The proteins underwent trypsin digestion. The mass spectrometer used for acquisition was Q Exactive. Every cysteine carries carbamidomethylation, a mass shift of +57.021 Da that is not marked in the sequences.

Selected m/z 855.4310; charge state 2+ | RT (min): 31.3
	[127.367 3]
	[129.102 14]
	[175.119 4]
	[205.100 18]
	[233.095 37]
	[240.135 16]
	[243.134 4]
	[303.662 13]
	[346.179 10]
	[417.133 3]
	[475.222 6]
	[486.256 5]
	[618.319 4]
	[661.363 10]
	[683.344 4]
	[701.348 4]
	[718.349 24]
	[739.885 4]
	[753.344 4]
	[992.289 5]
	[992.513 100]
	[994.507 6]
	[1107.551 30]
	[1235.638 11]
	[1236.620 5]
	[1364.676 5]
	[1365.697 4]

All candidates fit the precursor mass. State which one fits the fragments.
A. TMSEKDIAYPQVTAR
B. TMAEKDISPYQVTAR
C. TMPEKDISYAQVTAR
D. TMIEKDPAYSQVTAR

Option D: TMIEKDPAYSQVTAR. b and y ion matches: 2 for A, 2 for B, 2 for C and 11 for D.

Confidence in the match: 99%
What each peak is: 175.119 y1, 661.363 y6, 992.513 y9, 1107.551 y10, 1235.638 y11, 618.319 y11 2+, 1364.676 y12, 233.095 b2, 346.179 b3, 475.222 b4, 718.349 b6, 205.100 a2, 243.134 IE internal, 486.256 IEKD internal